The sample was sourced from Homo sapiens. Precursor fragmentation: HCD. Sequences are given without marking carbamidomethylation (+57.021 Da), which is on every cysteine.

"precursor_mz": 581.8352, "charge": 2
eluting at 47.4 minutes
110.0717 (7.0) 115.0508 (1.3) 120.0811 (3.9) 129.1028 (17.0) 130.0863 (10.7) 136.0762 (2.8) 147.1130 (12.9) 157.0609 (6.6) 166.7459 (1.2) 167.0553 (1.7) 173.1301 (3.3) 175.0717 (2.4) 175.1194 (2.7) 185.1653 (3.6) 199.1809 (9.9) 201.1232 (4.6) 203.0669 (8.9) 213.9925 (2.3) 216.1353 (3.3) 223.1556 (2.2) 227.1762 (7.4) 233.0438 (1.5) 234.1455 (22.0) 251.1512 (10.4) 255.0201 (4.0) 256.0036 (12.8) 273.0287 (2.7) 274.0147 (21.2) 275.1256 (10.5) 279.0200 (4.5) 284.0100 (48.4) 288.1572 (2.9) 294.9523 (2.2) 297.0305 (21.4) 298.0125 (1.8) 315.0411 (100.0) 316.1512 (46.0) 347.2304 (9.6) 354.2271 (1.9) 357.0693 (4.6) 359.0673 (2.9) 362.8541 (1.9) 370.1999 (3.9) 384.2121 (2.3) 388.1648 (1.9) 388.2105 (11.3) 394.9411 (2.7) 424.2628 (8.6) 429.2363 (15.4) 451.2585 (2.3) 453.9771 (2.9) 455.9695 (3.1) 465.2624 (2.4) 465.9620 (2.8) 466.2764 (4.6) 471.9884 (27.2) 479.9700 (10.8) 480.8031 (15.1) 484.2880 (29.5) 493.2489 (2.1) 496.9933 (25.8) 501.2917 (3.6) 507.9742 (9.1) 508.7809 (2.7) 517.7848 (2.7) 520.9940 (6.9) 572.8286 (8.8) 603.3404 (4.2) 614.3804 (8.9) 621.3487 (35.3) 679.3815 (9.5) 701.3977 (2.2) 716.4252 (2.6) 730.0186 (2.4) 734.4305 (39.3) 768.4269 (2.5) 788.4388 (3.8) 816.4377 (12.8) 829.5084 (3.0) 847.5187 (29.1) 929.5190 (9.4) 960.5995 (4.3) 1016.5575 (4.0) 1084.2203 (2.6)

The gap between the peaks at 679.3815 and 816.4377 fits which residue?
The difference is 137.0562, which corresponds to histidine (H), residue mass 137.0589.

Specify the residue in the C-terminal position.
Lysine [K].

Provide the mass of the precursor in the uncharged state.
(m/z − 1.00728) × 2 = 1161.656 Da.

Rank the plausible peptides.
SDILLHHLSK [confident]

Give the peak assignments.
ion	m/z
b(3)	316.15
y(6)	734.43
y(5)	621.35
y(4)	484.29
y(7)	847.52
y(2)	234.15
y(1)-H2O	129.10
b(4)	429.24
y(8)++	480.80
y(1)	147.11
b(7)	816.44
internal LHH	388.21
y(1)-NH3	130.09
internal HH	275.13
internal LH	251.15
internal IL-CO	199.18
y(3)	347.23
b(6)	679.38
b(8)	929.52
b(2)	203.07
precursor-H2O++	572.83
y(7)++	424.26
internal IL	227.18
imm(H)	110.07
internal LS	201.12
y(4)-H2O	466.28
y(8)	960.60
y(5)-H2O	603.34
b(9)	1016.56
a(7)	788.44
internal LLHH	501.29
internal LS-CO	173.13
y(2)-H2O	216.14
y(7)-H2O	829.51
a(3)	288.16
b(9)++	508.78
y(6)-H2O	716.43
b(8)++	465.26
a(2)	175.07
internal LH-CO	223.16

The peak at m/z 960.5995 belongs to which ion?
m/z 960.5995: y(8), the last 8 residues (ILLHHLSK), charge 1+.

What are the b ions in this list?
b2, b3, b4, b6, b7, b8 and b9.

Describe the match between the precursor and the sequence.
The theoretical m/z is 581.8326, which gives an error of +4.5 ppm.

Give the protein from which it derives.
Protein AKNAD1 (AKNAD1, Q5T1N1), residues 110 to 119.